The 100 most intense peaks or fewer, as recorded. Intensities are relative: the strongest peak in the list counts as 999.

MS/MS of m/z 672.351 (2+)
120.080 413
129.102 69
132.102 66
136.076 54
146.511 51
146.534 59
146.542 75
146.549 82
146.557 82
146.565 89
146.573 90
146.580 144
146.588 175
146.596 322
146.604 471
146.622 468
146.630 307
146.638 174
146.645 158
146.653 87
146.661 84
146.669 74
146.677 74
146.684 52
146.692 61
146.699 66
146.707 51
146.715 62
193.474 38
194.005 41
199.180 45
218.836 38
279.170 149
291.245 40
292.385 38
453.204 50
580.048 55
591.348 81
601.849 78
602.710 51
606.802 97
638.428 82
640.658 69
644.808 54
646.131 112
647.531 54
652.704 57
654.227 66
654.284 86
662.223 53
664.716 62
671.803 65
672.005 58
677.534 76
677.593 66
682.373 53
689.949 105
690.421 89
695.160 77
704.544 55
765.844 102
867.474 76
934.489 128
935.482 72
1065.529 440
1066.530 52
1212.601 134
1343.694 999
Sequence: KVYTVVDEMFL (prob. 99%)
Molecular formula: C63H98N12O18S; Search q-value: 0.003; From protein: AP-2 complex subunit sigma (AP2S1, P53680); Protein positions: 109-119; Organism: Homo sapiens; Observed mass: 1342.687 Da; Order taken from the database: K1-V5, D7-E8
Peaks accounted for: immonium F = 120.08, y1 = 132.10, immonium Y = 136.08, y2 = 279.17, b5 = 591.35, b10(2+) = 606.80, y5 = 654.28, b6 = 690.42, b8 = 934.49, b9 = 1065.53, b9 M+1 = 1066.53, b10 = 1212.60, prec = 1343.69

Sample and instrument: The biological material was derived from Homo sapiens. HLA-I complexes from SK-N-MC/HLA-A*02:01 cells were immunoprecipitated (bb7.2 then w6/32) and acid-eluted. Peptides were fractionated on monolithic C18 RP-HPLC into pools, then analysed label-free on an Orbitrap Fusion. Was there a digestion step? No, the peptides were measured without protease treatment. Which instrument? Orbitrap Fusion.